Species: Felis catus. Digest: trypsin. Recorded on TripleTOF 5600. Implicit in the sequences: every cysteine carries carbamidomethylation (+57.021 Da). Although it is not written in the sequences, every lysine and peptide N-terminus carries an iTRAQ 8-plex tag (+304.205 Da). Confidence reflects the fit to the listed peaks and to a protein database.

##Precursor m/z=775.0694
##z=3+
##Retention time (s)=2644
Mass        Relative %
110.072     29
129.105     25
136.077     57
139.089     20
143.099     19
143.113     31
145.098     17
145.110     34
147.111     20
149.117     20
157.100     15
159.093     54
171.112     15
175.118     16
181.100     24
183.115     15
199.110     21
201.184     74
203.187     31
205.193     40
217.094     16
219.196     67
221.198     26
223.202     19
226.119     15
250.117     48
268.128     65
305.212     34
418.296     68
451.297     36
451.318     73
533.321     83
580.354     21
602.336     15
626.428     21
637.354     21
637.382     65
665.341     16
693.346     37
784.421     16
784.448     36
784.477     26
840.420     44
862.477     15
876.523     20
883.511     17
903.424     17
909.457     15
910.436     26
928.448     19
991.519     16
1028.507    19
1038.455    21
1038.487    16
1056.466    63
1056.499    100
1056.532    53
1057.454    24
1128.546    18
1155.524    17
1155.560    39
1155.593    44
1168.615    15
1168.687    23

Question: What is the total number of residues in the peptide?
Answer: The peptide has 15 residues.

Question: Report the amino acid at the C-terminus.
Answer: Lysine (K).

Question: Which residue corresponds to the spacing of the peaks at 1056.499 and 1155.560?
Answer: It works out to 99.061, which fits valine (V) (residue mass 99.068).

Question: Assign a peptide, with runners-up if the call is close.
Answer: IDCFSEVPTSVFGEK
Certainty: 99%
Also possible: -

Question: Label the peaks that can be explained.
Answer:
* 451.318 = y1
* 580.354 = y2
* 637.382 = y3
* 784.448 = y4
* 883.511 = y5
* 418.296 = b1
* 533.321 = b2
* 693.346 = b3
* 840.420 = b4
* 1056.499 = b6
* 1155.560 = b7
* 1038.487 = b6-18
* 305.212 = tag ion

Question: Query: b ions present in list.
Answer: b1, b2, b3, b4, b6 and b7.

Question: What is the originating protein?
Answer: Nucleolar protein 56 (NOP56, A0ABI7Z0S6), residues 382 to 396.